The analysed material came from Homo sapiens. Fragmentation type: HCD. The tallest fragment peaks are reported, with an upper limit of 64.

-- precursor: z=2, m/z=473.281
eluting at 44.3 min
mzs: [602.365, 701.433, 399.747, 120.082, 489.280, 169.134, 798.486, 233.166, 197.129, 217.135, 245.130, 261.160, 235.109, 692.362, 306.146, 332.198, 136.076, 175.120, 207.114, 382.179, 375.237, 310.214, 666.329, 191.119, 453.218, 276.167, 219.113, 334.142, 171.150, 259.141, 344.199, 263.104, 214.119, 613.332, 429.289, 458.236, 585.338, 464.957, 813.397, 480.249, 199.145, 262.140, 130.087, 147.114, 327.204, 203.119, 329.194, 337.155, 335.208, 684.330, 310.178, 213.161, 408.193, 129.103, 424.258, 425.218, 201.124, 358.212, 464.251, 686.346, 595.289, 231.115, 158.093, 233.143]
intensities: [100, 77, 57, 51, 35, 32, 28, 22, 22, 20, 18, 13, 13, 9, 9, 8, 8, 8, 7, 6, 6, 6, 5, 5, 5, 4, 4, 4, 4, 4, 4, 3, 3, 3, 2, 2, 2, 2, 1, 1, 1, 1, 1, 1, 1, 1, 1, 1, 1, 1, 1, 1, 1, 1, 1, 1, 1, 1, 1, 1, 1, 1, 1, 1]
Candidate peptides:
1. FPVLNVTR: 99%
PTMs: none; Molecular formula: C44H72N12O11; Monoisotopic mass: 944.5444 Da; Matched intensity: 75%; Bonds covered: 7 of 7; Protein: Zinc finger MYND domain-containing protein 19 (ZMYND19, Q96E35); Taxon: Homo sapiens; Measured neutral mass: 944.547 Da
Peaks accounted for:
* 120.08 = imm(F)
* 158.09 = y1-NH3
* 169.13 = internal PV-CO
* 175.12 = y1
* 197.13 = internal PV
* 201.12 = internal VT
* 213.16 = internal VL
* 214.12 = internal NV
* 217.14 = a2
* 245.13 = b2
* 259.14 = y2-NH3
* 276.17 = y2
* 310.21 = internal PVL
* 327.20 = internal VLN
* 344.20 = b3
* 358.21 = y3-NH3
* 375.24 = y3
* 399.75 = y7²⁺
* 424.26 = internal PVLN
* 489.28 = y4
* 585.34 = y5-NH3
* 602.37 = y5
* 701.43 = y6
* 798.49 = y7